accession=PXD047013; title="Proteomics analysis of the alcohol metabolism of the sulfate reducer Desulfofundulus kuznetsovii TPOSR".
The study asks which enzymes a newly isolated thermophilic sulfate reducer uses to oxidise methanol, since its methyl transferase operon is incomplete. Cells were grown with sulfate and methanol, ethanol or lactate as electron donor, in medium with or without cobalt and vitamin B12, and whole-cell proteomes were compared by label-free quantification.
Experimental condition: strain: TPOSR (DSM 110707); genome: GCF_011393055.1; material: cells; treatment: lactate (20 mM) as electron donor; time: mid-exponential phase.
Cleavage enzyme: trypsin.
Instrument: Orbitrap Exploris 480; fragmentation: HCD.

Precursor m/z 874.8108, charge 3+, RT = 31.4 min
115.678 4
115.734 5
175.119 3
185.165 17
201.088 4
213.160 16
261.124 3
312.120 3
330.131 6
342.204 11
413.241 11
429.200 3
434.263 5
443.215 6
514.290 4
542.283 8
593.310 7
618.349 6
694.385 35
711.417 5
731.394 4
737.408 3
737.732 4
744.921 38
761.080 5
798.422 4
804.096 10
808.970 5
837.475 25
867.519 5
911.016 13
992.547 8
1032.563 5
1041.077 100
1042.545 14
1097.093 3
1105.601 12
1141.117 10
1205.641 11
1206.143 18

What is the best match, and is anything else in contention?
LVEAEPYFGKPGVPGVDRPPTQLR - 99%

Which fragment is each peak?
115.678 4 unknown
115.734 5 unknown
175.119 3 y1
185.165 17 a2
201.088 4 internal EA
213.160 16 b2
261.124 3 internal PY
312.120 3 internal EAE-18
330.131 6 internal EAE
342.204 11 b3
413.241 11 b4
429.200 3 internal VEAE
434.263 5 y7(2+)
443.215 6 unknown
514.290 4 a5
542.283 8 b5
593.310 7 internal PYFGK
618.349 6 y11(2+)
694.385 35 y6-17
711.417 5 y6
731.394 4 unknown
737.408 3 unknown
737.732 4 unknown
744.921 38 y14(2+)
761.080 5 y21(3+)
798.422 4 unknown
804.096 10 y22(3+)
808.970 5 y15(2+)
837.475 25 y16(2+)
867.519 5 y7
911.016 13 y17(2+)
992.547 8 y18(2+)
1032.563 5 y19-17(2+)
1041.077 100 y19(2+)
1042.545 14 unknown
1097.093 3 unknown
1105.601 12 y20(2+)
1141.117 10 y21(2+)
1205.641 11 y22(2+)
1206.143 18 y22(2+) 13C